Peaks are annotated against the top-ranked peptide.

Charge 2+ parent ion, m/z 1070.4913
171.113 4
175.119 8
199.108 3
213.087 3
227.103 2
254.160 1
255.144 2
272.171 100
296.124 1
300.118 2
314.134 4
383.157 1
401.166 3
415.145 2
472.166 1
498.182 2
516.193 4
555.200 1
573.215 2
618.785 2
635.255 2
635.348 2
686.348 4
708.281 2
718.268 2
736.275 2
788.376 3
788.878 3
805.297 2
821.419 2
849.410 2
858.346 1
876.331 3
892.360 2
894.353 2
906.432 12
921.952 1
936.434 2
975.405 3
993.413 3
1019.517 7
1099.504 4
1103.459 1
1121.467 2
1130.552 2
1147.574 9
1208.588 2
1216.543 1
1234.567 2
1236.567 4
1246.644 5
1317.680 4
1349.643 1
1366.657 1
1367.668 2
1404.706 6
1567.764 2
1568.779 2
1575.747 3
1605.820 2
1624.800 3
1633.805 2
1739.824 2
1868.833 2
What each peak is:
a(2): 171.113
y(1): 175.119
b(2): 199.108
PD internal: 213.087
y(2)-H2O: 254.160
y(2)-NH3: 255.144
y(2): 272.171
b(3)-H2O: 296.124
PDS internal: 300.118
b(3): 314.134
b(4)-H2O: 383.157
b(4): 401.166
PDSD internal: 415.145
PDSDG internal: 472.166
b(5)-H2O: 498.182
b(5): 516.193
b(6)-H2O: 555.200
b(6): 573.215
y(6): 686.348
a(7): 708.281
b(7)-H2O: 718.268
b(7): 736.275
b(8)-H2O: 805.297
y(7): 849.410
b(9)-H2O: 876.331
b(9): 894.353
y(8): 906.432
b(10)-H2O: 975.405
b(10): 993.413
y(9): 1019.517
b(11)-H2O: 1103.459
b(11): 1121.467
y(10)-NH3: 1130.552
y(10): 1147.574
b(12)-H2O: 1216.543
b(12): 1234.567
y(11): 1246.644
y(12): 1317.680
y(13): 1404.706
y(14): 1567.764
y(14)+i: 1568.779
y(15): 1624.800
y(16): 1739.824
b(18): 1868.833
Peptide matches:
#1 TPDSDGYSAVQLGYGEIDPR (0.99)
Modified residues: none
Elemental formula: C92H138N24O35
Calculated monoisotopic mass: 2138.9756 Da
Mass error: -3.5 ppm
Bonds covered: 15 of 19
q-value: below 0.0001
Source protein: Large ribosomal subunit protein uL3 (rplC, Q0RRS1)
Location: 44-63
Species: Frankia alni
Residues the ladder does not order: T1-P2, G15-D18

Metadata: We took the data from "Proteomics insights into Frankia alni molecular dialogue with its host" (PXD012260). The sample under study is from Frankia alni ACN14a. Peptides were produced with trypsin as the protease. The data come from Q Exactive.